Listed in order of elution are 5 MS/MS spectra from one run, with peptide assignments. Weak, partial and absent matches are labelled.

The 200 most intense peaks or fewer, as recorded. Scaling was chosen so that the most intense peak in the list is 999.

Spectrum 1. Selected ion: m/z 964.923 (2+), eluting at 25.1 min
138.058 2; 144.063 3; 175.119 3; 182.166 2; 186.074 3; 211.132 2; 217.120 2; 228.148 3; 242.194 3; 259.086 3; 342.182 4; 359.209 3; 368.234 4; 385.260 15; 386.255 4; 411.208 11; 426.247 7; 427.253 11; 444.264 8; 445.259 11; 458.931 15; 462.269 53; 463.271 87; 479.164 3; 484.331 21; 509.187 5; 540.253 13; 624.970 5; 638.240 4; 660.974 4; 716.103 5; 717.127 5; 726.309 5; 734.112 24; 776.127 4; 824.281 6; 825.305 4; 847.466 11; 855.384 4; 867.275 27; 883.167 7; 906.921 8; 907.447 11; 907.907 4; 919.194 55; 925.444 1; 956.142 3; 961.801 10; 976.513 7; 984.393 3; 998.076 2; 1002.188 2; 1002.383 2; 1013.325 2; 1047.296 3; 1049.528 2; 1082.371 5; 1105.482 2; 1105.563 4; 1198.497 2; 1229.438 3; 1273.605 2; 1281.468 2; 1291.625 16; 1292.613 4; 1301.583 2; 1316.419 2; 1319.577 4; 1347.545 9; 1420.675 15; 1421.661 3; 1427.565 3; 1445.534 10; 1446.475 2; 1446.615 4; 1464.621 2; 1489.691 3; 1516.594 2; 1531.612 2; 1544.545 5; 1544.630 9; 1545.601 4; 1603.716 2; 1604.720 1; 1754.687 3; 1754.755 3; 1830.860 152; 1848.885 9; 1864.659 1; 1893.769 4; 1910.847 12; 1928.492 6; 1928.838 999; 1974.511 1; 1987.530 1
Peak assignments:
175.119	y1
228.148	b2
368.234	y3-17
385.260	y3
411.208	b4-98
484.331	y4
509.187	b4
540.253	b5-98
638.240	b5
847.466	y7
855.384	b8-98
976.513	y8
984.393	b9-98
1082.371	b9
1105.563	y9
1229.438	b10
1273.605	y11-18
1291.625	y11
1347.545	b12-98
1420.675	y12
1445.534	b12
1446.615	b13-98
1489.691	y13-98
1544.630	b13
1603.716	y14-98
1604.720	y14-98+i
1754.755	b15
ID: ARNS(+79.97)EGEEEFSEVPIR
P(correct): 90%
Mods: phosphorylation on S4 | Monoisotopic mass: 1927.8313 Da | Explained intensity: 10% | Backbone bonds with an ion: 10 of 15 | Precursor neutral mass: 1927.831 Da

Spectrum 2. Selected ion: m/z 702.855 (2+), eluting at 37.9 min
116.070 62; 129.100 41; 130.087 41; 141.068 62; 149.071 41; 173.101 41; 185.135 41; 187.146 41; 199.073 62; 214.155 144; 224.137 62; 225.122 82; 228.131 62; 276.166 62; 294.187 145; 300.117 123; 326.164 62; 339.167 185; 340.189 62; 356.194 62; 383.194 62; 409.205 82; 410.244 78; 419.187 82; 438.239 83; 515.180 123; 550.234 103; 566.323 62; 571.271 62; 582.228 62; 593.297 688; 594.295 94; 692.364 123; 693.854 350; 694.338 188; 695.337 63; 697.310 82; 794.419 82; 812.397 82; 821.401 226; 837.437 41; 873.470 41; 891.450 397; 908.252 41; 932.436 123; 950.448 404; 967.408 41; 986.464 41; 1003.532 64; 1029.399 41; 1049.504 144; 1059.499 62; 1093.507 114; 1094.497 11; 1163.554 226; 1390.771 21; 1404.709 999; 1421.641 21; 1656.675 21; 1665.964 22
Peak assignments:
130.087	y1-17
214.155	a2
224.137	b2-18
225.122	b2-17
294.187	y2
300.117	internal PSD
339.167	b3-17
356.194	b3
409.205	y3
438.239	b4-17
593.297	y5
594.295	y5+i
692.364	y6
693.854	prec-18(2+)
694.338	prec-17(2+)
794.419	b7-18
821.401	y7
891.450	b8-18
932.436	y8-18
950.448	y8
1049.504	y9
1093.507	b10-18
1094.497	b10-17
1163.554	y10
1404.709	prec
ID: QLNVEEVPSDFK
P(correct): 99%
Mods: none | Monoisotopic mass: 1403.6933 Da | Explained intensity: 73% | Backbone bonds with an ion: 8 of 11 | Precursor neutral mass: 1403.695 Da

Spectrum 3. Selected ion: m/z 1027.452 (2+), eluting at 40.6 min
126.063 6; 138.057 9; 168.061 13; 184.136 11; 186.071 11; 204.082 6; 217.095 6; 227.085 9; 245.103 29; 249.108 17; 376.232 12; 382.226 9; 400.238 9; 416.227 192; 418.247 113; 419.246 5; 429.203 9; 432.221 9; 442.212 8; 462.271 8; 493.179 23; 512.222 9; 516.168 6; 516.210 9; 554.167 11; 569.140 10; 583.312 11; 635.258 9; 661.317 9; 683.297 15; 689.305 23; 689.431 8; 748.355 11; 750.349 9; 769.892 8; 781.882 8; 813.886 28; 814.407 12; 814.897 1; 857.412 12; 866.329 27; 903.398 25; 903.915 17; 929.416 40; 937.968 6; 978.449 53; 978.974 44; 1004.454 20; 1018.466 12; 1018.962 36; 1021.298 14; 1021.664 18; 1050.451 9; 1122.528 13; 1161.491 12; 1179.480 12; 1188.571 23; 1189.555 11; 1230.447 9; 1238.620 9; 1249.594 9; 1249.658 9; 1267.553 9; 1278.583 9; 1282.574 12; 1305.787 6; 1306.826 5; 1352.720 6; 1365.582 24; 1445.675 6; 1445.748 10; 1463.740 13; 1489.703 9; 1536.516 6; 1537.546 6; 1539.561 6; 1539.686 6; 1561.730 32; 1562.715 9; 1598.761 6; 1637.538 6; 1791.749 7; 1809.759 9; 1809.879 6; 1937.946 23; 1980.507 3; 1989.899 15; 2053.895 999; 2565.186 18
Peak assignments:
493.179	b4
683.297	y13(2+)
689.305	b6
857.412	b8-18
866.329	y8
903.398	y17(2+)
978.449	prec-98(2+)
1004.454	b9
1050.451	y10
1161.491	y11-18
1179.480	y11
1188.571	b11
1365.582	y13
1463.740	y15-98
1561.730	y15
2053.895	prec
ID: (-17.03)-QHPM(+15.99)PVSVEAIGSSSS(+79.97)SFK
P(correct): 20%
Competing matches: (-17.03)-QHPM(+15.99)PVSVEAIGSSSSS(+79.97)FK (prob. 20%); (-17.03)-QHPM(+15.99)PVSVEAIGSSS(+79.97)SSFK (prob. 15%); (-17.03)-QHPM(+15.99)PVSVEAIGSS(+79.97)SSSFK (prob. 15%)
The fragments leave the site open.
Precursor neutral mass: 2052.889 Da

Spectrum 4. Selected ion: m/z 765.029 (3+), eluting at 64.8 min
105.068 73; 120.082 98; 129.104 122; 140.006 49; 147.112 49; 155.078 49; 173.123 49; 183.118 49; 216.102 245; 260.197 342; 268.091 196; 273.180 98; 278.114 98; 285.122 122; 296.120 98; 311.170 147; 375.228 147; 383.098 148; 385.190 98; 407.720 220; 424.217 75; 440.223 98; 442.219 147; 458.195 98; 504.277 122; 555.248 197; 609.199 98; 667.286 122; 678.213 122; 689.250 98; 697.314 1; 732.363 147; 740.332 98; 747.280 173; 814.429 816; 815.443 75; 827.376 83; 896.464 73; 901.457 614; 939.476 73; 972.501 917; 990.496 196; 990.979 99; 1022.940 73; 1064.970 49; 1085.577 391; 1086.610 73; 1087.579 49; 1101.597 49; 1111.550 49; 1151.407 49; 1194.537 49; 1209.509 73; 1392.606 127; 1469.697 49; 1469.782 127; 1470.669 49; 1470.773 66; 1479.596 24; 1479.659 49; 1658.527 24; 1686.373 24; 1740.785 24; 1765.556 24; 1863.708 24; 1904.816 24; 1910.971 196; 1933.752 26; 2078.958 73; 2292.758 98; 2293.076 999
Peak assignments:
129.104	y1-18
147.112	y1
216.102	b2
260.197	y2
285.122	b3-98
311.170	internal PNV
375.228	y3
383.098	b3
385.190	internal PTW
407.720	y7(2+)
504.277	y4
609.199	b5
678.213	b6-18
732.363	prec-98(3+)
740.332	b13(2+)
814.429	y7
901.457	y8
972.501	y9
990.496	y18-98(2+)
1064.970	b19-18(2+)
1085.577	y10
1392.606	b12
1469.782	y13
1470.773	y13+i
1479.659	b13
1910.971	y17
2293.076	prec
ID: SQS(+79.97)PESKPTWLASPNVEDLK
P(correct): 98%
Mods: phosphorylation on S3 | Monoisotopic mass: 2292.0675 Da | Explained intensity: 68% | Backbone bonds with an ion: 12 of 19 | Precursor neutral mass: 2292.065 Da

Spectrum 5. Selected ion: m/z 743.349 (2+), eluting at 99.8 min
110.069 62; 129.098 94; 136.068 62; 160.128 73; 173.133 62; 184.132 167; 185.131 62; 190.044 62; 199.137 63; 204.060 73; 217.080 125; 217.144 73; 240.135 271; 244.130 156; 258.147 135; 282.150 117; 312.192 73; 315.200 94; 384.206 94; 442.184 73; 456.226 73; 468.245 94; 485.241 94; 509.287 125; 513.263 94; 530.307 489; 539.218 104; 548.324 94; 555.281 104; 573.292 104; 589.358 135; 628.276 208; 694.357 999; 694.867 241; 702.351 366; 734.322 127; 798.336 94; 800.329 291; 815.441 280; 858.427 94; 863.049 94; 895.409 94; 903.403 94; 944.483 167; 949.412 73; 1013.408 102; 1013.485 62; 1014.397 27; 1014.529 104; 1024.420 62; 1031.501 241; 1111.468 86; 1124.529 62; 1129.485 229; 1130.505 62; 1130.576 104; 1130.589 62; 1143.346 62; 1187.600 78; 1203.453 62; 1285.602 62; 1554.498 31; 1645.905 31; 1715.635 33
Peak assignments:
173.133	a2
240.135	b3-18
244.130	internal SGV
258.147	b3
530.307	y5-98
555.281	b6-18
573.292	b6
628.276	y5
694.357	prec-98(2+)
702.351	y7-98
800.329	y7
815.441	y8-98
858.427	b9
895.409	y8-18
944.483	y9-98
1031.501	y10-98
1111.468	y10-18
1129.485	y10
1130.576	y11-98
1187.600	y12-98
1285.602	y12
ID: LSGVSELGDTGRS(+79.97)K
P(correct): 90%
Competing matches: LSGVSELGDT(+79.97)GRSK (prob. 5%)
The fragments leave the site open.
Mods: phosphorylation on S13 | Monoisotopic mass: 1484.6872 Da | Explained intensity: 56% | Backbone bonds with an ion: 6 of 13 | Precursor neutral mass: 1484.683 Da

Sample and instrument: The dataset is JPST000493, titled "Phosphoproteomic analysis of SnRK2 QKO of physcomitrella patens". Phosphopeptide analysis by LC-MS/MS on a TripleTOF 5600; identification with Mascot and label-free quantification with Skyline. Conditions of this sample: organism: Physcomitrella patens. Protein digestion was performed with trypsin. Measured on TripleTOF 5600.